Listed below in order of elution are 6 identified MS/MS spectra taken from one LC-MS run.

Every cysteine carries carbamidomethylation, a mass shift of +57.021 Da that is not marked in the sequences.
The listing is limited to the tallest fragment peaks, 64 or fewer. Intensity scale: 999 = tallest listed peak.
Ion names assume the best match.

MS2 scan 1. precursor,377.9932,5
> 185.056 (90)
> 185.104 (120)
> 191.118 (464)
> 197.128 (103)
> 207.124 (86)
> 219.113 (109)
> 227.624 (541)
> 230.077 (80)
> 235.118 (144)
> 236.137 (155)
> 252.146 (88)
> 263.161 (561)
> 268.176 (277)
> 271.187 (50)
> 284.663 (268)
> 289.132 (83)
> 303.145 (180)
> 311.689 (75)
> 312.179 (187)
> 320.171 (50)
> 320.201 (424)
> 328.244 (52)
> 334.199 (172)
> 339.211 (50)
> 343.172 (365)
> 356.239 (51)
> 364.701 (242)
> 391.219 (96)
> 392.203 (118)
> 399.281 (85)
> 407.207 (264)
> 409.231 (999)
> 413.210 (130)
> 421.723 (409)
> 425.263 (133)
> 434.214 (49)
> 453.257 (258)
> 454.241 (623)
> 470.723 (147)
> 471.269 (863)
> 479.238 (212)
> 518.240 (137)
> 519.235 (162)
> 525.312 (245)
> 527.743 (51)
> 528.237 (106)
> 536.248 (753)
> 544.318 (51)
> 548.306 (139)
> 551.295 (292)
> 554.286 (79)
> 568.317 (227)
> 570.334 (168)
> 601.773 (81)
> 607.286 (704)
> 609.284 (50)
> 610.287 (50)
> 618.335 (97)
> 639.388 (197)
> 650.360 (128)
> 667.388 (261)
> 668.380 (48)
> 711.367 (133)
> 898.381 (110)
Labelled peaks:
  312.179 y2+ +HR
  409.231 y3+ +P
  364.701 y5++ +YR
  421.723 y6++ +N
  479.238 y7++ +D
  610.287 y9++ +FD
  356.239 b3+ +KRA
  471.269 b4+ +D
  236.137 b4++
  568.317 b5+ +P
  284.663 b5++
  667.388 b6+ +V
  334.199 b6++
  391.219 y3-H2O+
  392.203 y3-NH3+
  548.306 y4-NH3+
  711.367 y5-NH3+
  413.210 y6-NH3++
  470.723 y7-NH3++
  527.743 y8-H2O++
  528.237 y8-NH3++
  601.773 y9-NH3++
  268.176 b2-NH3+
  339.211 b3-NH3+
  453.257 b4-H2O+
  454.241 b4-NH3+
  227.624 b4-NH3++
  551.295 b5-NH3+
  650.360 b6-NH3+
  328.244 a3+
  197.128 int(PV)
  207.124 int(PH-CO)
  230.077 int(DN)
  235.118 int(PH)
  320.171 int(YR)
  343.172 int(RAD)
  434.214 int(NYR)
  554.286 int(YRPH)
Candidate: KRADPVFDDNYRPHR [very high, 99%]

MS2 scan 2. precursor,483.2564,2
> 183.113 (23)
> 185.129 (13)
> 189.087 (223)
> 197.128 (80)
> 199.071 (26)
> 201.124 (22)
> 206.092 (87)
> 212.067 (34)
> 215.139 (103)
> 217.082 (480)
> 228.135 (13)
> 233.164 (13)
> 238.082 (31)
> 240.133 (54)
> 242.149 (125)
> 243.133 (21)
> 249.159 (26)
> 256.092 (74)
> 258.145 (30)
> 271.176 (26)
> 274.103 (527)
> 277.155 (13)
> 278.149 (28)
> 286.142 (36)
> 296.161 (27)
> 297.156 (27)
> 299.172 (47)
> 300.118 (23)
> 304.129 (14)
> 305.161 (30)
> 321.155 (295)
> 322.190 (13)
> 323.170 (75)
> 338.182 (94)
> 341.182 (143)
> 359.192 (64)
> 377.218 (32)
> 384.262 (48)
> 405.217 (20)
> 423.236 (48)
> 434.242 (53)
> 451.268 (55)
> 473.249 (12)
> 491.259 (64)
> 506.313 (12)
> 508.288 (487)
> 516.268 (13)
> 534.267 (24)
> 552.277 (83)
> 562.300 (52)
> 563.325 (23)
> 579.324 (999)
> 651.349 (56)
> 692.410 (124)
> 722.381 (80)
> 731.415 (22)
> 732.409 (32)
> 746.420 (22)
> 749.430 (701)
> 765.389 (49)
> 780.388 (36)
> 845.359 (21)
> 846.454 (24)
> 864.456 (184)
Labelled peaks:
  338.182 y2+ +YR
  451.268 y3+ +L
  508.288 y4+ +G
  579.324 y5+ +A
  692.410 y6+ +L
  749.430 y7+ +G
  864.456 y8+ +D
  217.082 b2+ +TD
  274.103 b3+ +G
  321.155 y2-NH3+
  434.242 y3-NH3+
  491.259 y4-NH3+
  562.300 y5-NH3+
  732.409 y7-NH3+
  846.454 y8-H2O+
  199.071 b2-H2O+
  256.092 b3-H2O+
  189.087 a2+
  185.129 int(LA)
  242.149 int(GLA)
  249.159 int(LY-CO)
  277.155 int(LY)
  286.142 int(DGL)
  299.172 int(GLAG)
Candidate: TDGLAGLYR [very high, 99%]

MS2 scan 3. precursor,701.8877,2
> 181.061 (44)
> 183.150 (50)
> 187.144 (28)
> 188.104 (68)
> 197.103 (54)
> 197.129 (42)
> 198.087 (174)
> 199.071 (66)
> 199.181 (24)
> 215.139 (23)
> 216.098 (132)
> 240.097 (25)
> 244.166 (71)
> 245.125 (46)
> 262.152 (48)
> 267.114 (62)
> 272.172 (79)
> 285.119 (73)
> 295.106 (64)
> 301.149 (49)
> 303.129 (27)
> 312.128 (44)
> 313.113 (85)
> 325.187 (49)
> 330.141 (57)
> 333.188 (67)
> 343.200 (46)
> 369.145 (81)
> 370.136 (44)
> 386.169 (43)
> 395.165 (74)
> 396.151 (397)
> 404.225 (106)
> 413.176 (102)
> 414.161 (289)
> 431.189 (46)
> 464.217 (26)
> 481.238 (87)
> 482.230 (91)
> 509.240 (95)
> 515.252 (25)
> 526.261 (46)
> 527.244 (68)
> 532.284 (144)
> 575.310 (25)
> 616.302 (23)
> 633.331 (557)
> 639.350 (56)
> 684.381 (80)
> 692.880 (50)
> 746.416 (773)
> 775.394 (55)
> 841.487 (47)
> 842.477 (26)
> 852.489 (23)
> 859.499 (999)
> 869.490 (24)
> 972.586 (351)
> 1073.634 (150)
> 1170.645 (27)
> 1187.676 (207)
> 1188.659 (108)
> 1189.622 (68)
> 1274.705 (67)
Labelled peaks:
  262.152 y2+ +SR
  333.188 y3+ +A
  404.225 y4+ +A
  532.284 y5+ +Q
  633.331 y6+ +T
  746.416 y7+ +L
  859.499 y8+ +L
  972.586 y9+ +L
  1073.634 y10+ +T
  1187.676 y11+ +N
  1274.705 y12+ +S
  216.098 b2+ +QS
  330.141 b3+ +N
  431.189 b4+ +T
  245.125 y2-NH3+
  515.252 y5-NH3+
  616.302 y6-NH3+
  841.487 y8-H2O+
  842.477 y8-NH3+
  1170.645 y11-NH3+
  198.087 b2-H2O+
  199.071 b2-NH3+
  312.128 b3-H2O+
  313.113 b3-NH3+
  413.176 b4-H2O+
  414.161 b4-NH3+
  526.261 b5-H2O+
  527.244 b5-NH3+
  639.350 b6-H2O+
  188.104 a2+
  692.880 parent-H2O++
  187.144 int(TL-CO)
  197.129 int(TL-H2O)
  215.139 int(TL)
  285.119 int(SNT-H2O)
  301.149 int(TQA)
  303.129 int(SNT)
  325.187 int(LTQ-H2O)
  343.200 int(LTQ)
Candidate: QSNTLLLTQAASR [very high, 99%]

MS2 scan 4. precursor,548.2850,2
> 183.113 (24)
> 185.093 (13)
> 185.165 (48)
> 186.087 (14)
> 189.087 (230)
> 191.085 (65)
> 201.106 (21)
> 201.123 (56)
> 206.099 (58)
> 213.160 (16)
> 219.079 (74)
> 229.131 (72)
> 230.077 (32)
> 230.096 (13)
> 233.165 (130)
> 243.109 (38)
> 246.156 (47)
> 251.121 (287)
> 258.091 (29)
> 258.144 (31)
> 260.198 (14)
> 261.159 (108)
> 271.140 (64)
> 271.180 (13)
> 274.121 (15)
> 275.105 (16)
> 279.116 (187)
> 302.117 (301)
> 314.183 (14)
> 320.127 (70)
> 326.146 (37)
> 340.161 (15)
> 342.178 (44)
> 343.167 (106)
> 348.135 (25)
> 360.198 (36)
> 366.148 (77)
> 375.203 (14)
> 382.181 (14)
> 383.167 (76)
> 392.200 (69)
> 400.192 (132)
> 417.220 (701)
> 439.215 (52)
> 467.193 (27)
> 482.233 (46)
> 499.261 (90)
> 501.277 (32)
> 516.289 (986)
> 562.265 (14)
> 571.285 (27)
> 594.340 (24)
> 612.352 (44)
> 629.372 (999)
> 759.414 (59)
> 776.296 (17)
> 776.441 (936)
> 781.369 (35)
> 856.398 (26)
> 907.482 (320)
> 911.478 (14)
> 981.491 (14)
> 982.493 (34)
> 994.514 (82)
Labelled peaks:
  246.156 y2+ +AR
  360.198 y3+ +N
  417.220 y4+ +G
  516.289 y5+ +V
  629.372 y6+ +L
  776.441 y7+ +F
  907.482 y8+ +M
  994.514 y9+ +S
  189.087 b2+ +TS
  320.127 b3+ +M
  467.193 b4+ +F
  229.131 y2-NH3+
  400.192 y4-NH3+
  499.261 y5-NH3+
  759.414 y7-NH3+
  302.117 b3-H2O+
  562.265 b5-H2O+
  185.165 int(LV-CO)
  186.087 int(NA)
  191.085 int(SM-CO)
  213.160 int(LV)
  219.079 int(SM)
  233.165 int(FL-CO)
  243.109 int(GNA)
  251.121 int(MF-CO)
  261.159 int(FL)
  271.140 int(VGN)
  279.116 int(MF)
  342.178 int(VGNA)
  348.135 int(SMF-H2O)
  366.148 int(SMF)
  392.200 int(MFL)
Candidate: TSMFLVGNAR [very high, 99%]

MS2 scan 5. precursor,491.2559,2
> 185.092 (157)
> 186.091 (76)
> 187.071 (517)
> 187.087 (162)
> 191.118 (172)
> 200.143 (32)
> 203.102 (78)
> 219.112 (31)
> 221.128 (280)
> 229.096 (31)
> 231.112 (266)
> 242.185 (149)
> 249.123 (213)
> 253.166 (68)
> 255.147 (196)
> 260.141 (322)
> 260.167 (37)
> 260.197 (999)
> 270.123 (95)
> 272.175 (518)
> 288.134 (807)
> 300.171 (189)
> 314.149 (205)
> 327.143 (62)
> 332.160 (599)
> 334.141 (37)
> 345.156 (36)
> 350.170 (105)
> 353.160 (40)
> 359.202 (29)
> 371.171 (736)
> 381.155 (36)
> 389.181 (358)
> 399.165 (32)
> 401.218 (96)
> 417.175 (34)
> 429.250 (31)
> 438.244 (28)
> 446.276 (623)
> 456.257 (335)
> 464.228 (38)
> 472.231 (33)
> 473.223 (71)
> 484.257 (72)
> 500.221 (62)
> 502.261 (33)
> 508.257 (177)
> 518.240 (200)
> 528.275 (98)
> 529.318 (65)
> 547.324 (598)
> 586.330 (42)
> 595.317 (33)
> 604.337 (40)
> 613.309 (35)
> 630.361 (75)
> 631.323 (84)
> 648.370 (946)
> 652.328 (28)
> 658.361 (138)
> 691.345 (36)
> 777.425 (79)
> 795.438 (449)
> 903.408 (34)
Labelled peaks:
  260.197 y2+ +LK
  446.276 y3+ +W
  547.324 y4+ +T
  648.370 y5+ +T
  795.438 y6+ +F
  187.071 b2+ +DA
  334.141 b3+ +F
  242.185 y2-H2O+
  429.250 y3-NH3+
  529.318 y4-H2O+
  630.361 y5-H2O+
  777.425 y6-H2O+
  417.175 b4-H2O+
  332.160 int(FTT-H2O)
  350.170 int(FTT)
  371.171 int(TTW-H2O)
  389.181 int(TTW)
  401.218 int(TWL)
Candidate: DAFTTWLK [very high, 99%]

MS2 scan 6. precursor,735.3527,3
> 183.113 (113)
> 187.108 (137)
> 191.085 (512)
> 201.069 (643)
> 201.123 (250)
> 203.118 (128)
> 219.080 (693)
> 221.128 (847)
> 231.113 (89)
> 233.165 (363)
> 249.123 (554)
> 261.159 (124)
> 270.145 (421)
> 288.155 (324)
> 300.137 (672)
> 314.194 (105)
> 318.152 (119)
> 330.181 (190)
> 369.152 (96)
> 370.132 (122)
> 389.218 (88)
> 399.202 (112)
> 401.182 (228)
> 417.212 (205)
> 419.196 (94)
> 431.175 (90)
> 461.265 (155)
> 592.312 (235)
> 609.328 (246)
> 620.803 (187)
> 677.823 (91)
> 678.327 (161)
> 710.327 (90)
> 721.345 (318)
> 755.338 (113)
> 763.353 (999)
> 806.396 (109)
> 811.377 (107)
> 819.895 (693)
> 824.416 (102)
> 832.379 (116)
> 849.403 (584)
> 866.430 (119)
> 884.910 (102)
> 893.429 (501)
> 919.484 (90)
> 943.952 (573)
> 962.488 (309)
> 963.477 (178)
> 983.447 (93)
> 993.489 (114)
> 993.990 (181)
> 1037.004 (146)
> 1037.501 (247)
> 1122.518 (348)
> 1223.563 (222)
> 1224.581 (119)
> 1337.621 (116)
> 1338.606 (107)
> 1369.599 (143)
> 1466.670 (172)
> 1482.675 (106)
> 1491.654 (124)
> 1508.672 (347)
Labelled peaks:
  609.328 y4+
  866.430 y6+ +QE
  620.803 y9++ +TCI
  677.823 y10++ +N
  763.353 y12++ +GN
  819.895 y13++ +I
  893.429 y14++ +F
  943.952 y15++ +T
  993.489 y16++ +V
  1037.004 y17++ +S
  219.080 b2+ +MS
  318.152 b3+ +V
  419.196 b4+ +T
  1338.606 b12+
  1466.670 b13+ +Q
  314.194 y2-NH3+
  461.265 y3-NH3+
  721.345 y5-NH3+
  849.403 y6-NH3+
  962.488 y7-NH3+
  1122.518 y8-NH3+
  1223.563 y9-NH3+
  1508.672 y12-NH3+
  811.377 y13-NH3++
  884.910 y14-NH3++
  201.069 b2-H2O+
  300.137 b3-H2O+
  401.182 b4-H2O+
  191.085 a2+
  183.113 int(VT-H2O)
  187.108 int(SV)
  201.123 int(VT)
  221.128 int(TF-CO)
  231.113 int(TF-H2O)
  233.165 int(FI-CO)
  249.123 int(TF)
  261.159 int(FI)
  270.145 int(SVT-H2O)
  288.155 int(SVT)
  399.202 int(IGNN)
  993.990 y16++ isotope
  1037.501 y17++ isotope
Candidate: MSVTFIGNNTCIQEMFRR [very high, 99%]

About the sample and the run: This sample is of Leishmania mexicana MHOM/GT/2001/U1103 origin. Experimental condition: strain: MHOM/GT/2001/U1103 Cas9 T7; material: flagellar skeletons (axonemes) of promastigotes; genotype: parental (Cas9 T7); extract: detergent- and salt-insoluble flagellar skeleton fraction. Digestion of the proteins employed trypsin. Acquisition: HCD on Q Exactive.